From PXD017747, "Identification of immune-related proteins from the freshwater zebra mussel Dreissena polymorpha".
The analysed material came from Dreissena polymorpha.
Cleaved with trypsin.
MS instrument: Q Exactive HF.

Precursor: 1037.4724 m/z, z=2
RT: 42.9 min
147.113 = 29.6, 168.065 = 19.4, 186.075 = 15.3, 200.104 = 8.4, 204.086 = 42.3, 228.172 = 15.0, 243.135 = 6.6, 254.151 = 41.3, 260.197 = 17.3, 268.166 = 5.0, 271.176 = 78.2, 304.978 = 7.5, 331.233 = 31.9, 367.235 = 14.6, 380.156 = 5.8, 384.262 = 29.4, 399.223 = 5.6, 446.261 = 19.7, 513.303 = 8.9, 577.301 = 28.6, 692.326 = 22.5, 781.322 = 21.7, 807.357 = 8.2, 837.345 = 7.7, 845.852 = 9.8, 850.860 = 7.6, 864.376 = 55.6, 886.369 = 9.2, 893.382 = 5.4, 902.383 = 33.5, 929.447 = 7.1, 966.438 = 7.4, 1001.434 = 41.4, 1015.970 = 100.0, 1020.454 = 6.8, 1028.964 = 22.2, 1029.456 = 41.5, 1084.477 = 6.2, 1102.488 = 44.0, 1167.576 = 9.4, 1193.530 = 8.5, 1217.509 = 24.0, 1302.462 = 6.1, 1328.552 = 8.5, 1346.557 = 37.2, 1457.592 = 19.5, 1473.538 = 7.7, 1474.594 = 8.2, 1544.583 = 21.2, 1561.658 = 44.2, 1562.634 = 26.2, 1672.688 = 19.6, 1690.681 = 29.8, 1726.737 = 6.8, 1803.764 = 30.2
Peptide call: VK(+43.01)LESQEDTHGDDMDALK (prob. 0.80); or (+43.01)-VKLESQEDTHGDDMDALK (prob. 0.10)
The fragments leave the site open.
Protein match: Superoxide dismutase copper/zinc binding domain-containing protein (DPMN_117744, A0A9D4JL19)
Protein positions: 36-53
Taxon: Dreissena polymorpha
Fragment ions under the best match:
y1+: 147.11
internal LE: 243.14
b2-NH3+: 254.15
y2+: 260.20
b2+: 271.18
y3+: 331.23
b3-NH3+: 367.24
b3+: 384.26
y4+: 446.26
b4+: 513.30
y5+: 577.30
y6+: 692.33
y14++: 781.32
y7+: 807.36
y15-NH3++: 837.35
y15++: 845.85
y8+: 864.38
y16-H2O++: 893.38
y16++: 902.38
y9+: 1001.43
prec-NH3++: 1028.96
y10-H2O+: 1084.48
y10+: 1102.49
b10-NH3+: 1193.53
y11+: 1217.51
y12-H2O+: 1328.55
y12+: 1346.56
y13-NH3+: 1457.59
y13+: 1474.59
y14+: 1561.66
y15-H2O+: 1672.69
y15+: 1690.68
y16+: 1803.76